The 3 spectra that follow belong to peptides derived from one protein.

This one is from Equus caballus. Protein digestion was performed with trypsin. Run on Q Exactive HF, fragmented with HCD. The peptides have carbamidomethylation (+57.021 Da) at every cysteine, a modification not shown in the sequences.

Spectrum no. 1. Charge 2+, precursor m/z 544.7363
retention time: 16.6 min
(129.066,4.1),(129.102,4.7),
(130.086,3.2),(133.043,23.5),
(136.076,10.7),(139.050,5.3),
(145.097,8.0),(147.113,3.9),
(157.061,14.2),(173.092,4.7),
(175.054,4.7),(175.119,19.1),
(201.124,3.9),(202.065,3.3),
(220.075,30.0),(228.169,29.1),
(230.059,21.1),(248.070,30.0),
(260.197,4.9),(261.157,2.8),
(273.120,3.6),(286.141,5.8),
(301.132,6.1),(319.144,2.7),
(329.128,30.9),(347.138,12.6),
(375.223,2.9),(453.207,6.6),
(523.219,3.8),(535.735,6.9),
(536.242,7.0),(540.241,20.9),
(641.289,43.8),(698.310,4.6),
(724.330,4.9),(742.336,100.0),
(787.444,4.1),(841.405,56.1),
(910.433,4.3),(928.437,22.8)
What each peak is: 175.12 (y1) | 453.21 (y3) | 540.24 (y4) | 641.29 (y5) | 742.34 (y6) | 841.41 (y7) | 928.44 (y8) | 248.07 (b2) | 347.14 (b3) | 273.12 (y2-NH3) | 523.22 (y4-NH3) | 724.33 (y6-H2O) | 910.43 (y8-H2O) | 230.06 (b2-H2O) | 329.13 (b3-H2O) | 133.04 (a1) | 220.08 (a2) | 319.14 (a3) | 535.74 (prec-H2O^2) | 201.12 (internal VT) | 136.08 (Y immonium) | 536.24 (prec-H2O^2 iso1)
Peptide call: CSVTTSYDR
Confidence: 99%

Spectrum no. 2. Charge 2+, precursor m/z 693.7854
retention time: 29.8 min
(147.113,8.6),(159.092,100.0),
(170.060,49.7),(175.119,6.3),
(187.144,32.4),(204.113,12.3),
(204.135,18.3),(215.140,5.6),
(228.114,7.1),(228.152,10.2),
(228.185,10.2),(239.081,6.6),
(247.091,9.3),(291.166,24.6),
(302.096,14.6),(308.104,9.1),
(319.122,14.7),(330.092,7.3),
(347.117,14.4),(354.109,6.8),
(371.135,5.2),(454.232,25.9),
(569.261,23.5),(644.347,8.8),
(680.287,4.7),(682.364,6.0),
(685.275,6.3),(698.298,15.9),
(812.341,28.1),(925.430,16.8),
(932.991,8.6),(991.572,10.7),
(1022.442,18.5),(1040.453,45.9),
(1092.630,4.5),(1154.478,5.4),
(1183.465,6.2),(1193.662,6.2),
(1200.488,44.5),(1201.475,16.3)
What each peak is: 147.11 (y1) | 204.14 (y2) | 291.17 (y3) | 454.23 (y4) | 569.26 (y5) | 698.30 (y6) | 812.34 (y7) | 925.43 (y8) | 1040.45 (y9) | 1200.49 (y10) | 347.12 (b2) | 680.29 (y6-H2O) | 1022.44 (y9-H2O) | 1183.47 (y10-NH3) | 319.12 (a2) | 685.28 (prec-NH3^2) | 159.09 (W immonium)
Peptide call: WCS(fo)LNEDYSGK
Confidence: 90%

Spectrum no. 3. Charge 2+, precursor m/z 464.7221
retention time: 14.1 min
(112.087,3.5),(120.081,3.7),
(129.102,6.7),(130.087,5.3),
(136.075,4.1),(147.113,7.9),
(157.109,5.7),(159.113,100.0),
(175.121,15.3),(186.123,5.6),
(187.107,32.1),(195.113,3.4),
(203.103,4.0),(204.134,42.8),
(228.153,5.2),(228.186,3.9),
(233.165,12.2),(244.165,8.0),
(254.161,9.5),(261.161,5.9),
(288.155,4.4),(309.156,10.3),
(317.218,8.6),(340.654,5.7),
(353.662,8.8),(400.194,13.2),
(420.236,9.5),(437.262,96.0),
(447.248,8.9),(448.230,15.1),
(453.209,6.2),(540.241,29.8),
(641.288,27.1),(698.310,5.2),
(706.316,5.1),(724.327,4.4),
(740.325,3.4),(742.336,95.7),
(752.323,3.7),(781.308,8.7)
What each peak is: 175.12 (y1) | 453.21 (y3) | 540.24 (y4) | 641.29 (y5) | 742.34 (y6) | 187.11 (b2) | 288.16 (b3) | 157.11 (y1-H2O) | 724.33 (y6-H2O) | 159.11 (a2) | 203.10 (internal TT) | 112.09 (R-NH3 immonium) | 136.08 (Y immonium)
Peptide call: SVTTSYDR
Confidence: 99%

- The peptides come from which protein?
  Fibronectin type-II domain-containing protein (A0A3Q2I719).

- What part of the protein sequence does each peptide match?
  WCSLNEDYSGK (76-86), CSVTTSYDR (124-132), SVTTSYDR (125-132).

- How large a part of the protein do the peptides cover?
  20 out of 139 residues (14%).